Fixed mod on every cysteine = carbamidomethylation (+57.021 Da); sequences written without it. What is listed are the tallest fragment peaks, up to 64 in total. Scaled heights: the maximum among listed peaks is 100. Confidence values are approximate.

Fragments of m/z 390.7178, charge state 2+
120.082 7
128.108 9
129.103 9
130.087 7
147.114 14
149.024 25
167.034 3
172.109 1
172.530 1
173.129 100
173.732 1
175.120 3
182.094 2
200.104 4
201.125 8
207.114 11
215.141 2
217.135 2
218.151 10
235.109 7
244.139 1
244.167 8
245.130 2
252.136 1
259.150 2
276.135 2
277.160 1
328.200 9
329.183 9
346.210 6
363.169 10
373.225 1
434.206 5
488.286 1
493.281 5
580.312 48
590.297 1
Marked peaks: 147.114 y1, 218.151 y2, 346.210 y3, 493.281 y4, 580.312 y5, 201.125 b2, 129.103 y1-H2O, 130.087 y1-NH3, 328.200 y3-H2O, 329.183 y3-NH3, 173.129 a2, 172.109 internal QA-CO, 200.104 internal QA, 207.114 internal SF-CO, 235.109 internal SF, 276.135 internal FQ, 363.169 internal SFQ, 434.206 internal SFQA, 120.082 immonium F
Candidate: SISFQAK - 99%
Modified residues: none | Elemental formula: C35H57N9O11 | Theoretical neutral mass: 779.4178 Da | Precursor error: +4.2 ppm | Explained intensity: 80% | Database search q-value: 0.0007 | Order taken from the database: S1-I2

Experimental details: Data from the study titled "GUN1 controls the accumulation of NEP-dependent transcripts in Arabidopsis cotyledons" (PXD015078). The sample was sourced from Arabidopsis thaliana. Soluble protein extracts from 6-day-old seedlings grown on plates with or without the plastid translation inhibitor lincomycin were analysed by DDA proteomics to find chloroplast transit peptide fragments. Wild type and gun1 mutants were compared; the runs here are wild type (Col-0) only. Sample conditions: strain: Col-0; genotype: wild type; material: seedlings (cotyledons); treatment: lincomycin; time: 6 days after sowing; extract: soluble protein fraction. Digested with trypsin. The instrument in this experiment was Q Exactive.